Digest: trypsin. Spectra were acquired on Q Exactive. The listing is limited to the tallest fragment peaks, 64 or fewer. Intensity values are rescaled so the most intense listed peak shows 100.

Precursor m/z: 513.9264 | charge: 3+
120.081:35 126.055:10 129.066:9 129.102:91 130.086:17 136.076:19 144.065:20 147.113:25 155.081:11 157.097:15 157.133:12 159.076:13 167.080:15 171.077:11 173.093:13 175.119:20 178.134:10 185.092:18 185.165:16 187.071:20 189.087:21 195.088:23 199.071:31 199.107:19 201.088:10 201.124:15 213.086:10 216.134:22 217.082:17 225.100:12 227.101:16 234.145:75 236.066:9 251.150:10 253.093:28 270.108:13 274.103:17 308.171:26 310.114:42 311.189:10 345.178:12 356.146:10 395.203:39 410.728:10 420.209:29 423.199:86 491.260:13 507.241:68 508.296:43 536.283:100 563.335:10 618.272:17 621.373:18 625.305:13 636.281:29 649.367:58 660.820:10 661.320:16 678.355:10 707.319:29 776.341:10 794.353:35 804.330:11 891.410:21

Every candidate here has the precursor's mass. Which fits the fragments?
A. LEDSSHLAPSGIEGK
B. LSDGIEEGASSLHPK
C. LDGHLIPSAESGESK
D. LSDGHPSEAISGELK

Option: C; peptide: LDGHLIPSAESGESK. Totals of matched b and y ions: 1 for A, 2 for B, 11 for C and 2 for D.

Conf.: near certain
Assignments: 147.113 y1; 234.145 y2; 420.209 y4; 507.241 y5; 636.281 y6; 707.319 y7; 794.353 y8; 891.410 y9; 423.199 b4; 536.283 b5; 649.367 b6; 129.102 y1-H2O; 130.086 y1-NH3; 216.134 y2-H2O; 345.178 y3-H2O; 173.093 y3-H2O^2+; 618.272 y6-H2O; 776.341 y8-H2O; 201.124 a2; 395.203 a4; 621.373 a6; 157.097 int PS-CO; 159.076 int SA; 167.080 int PS-H2O; 185.092 int PS; 187.071 int GE; 189.087 int ES-CO; 195.088 int GH; 199.071 int ES-H2O; 201.088 int AE; 217.082 int ES; 251.150 int HL; 274.103 int ESG; 308.171 int GHL; 310.114 int DGH